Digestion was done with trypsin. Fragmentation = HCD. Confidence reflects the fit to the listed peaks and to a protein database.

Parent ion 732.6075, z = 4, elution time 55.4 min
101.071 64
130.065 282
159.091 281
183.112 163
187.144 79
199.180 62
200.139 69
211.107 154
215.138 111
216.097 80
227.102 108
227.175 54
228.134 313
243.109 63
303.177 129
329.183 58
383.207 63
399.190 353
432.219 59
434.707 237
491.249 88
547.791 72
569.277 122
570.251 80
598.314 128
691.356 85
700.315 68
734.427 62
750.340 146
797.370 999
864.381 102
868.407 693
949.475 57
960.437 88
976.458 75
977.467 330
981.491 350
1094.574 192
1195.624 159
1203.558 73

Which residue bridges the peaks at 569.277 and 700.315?
Measured gap 131.038 versus residue mass 131.040: a match to methionine (M).

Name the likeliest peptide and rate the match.
1. LNTAERYEPETNQWTLIAPMHEQR (secure)

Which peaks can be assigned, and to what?
imm(Q) = 101.071; imm(W) = 159.091; int. TL-CO = 187.144; int. LI-CO = 199.180; a2 = 200.139; b2-NH3 = 211.107; int. TL = 215.138; int. NT = 216.097; int. EP = 227.102; int. LI = 227.175; b2 = 228.134; int. NQ = 243.109; y2 = 303.177; b3 = 329.183; y6(2+) = 399.190; y3 = 432.219; y7(2+) = 434.707; y8(2+) = 491.249; y9(2+) = 547.791; y4 = 569.277; int. PETNQ = 570.251; y10(2+) = 598.314; y11(2+) = 691.356; y5 = 700.315; y6 = 797.370; y7 = 868.407; a8 = 949.475; b8-NH3 = 960.437; b8 = 977.467; y8 = 981.491; y9 = 1094.574; y10 = 1195.624; b10 = 1203.558